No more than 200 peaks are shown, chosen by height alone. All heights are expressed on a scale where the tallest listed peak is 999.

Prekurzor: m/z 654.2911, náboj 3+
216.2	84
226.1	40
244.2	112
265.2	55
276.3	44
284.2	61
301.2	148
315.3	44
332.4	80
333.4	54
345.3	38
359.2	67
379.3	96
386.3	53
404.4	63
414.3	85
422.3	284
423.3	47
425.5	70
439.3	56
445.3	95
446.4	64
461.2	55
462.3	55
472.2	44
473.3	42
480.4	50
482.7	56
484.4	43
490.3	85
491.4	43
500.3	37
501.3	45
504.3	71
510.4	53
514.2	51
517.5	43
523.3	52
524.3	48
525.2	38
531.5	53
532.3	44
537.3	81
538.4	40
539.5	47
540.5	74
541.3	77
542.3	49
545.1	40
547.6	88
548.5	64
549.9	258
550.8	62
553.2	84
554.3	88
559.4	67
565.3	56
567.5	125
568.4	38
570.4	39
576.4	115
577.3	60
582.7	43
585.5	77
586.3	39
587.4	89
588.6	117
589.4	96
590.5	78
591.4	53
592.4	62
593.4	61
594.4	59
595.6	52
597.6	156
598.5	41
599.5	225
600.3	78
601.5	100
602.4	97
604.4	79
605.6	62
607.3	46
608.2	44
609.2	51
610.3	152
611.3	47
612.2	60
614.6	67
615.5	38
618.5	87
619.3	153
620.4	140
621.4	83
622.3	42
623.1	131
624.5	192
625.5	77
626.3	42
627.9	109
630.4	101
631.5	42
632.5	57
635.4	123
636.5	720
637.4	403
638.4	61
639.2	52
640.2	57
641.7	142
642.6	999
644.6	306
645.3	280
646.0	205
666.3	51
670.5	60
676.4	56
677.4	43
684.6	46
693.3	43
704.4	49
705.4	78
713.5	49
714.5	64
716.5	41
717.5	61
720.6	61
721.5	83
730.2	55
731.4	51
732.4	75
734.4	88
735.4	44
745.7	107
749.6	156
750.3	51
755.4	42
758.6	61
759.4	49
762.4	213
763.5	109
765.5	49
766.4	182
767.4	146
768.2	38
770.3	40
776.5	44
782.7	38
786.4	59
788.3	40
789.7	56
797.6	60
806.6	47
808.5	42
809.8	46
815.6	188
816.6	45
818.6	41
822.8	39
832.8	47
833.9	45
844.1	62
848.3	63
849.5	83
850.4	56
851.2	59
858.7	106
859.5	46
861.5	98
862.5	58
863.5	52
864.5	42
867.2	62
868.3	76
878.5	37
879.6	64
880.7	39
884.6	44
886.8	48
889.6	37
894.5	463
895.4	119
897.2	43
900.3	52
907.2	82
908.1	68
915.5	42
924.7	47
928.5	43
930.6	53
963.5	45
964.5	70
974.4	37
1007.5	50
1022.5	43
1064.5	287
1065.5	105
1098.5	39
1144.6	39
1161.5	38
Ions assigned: 216.2 b2; 445.3 y4; 490.3 b8-H2O^2; 547.6 y10^2 or b9-H2O^2; 576.4 y5; 597.6 y11^2; 604.4 b5; 642.6 b11^2; 734.4 y7; 735.4 y7 iso1; 815.6 b14^2; 849.5 y8; 964.5 y9
Rank 1: QSTWTYTEDDGTMLGQK - highly likely
Molecular formula: C83H125N21O32S | Explained intensity: 13% | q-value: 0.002 | Order taken from the database: Q1-S2, T3-T5, T7-E8, G15-K17

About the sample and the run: Species in the dataset: Bathymodiolus thermophilus and Bathymodiolus azoricus. Conditions of this sample: material: gill tissue. Proteins were cut into peptides with trypsin. MS2 resolution: low (0.5 m/z tolerance).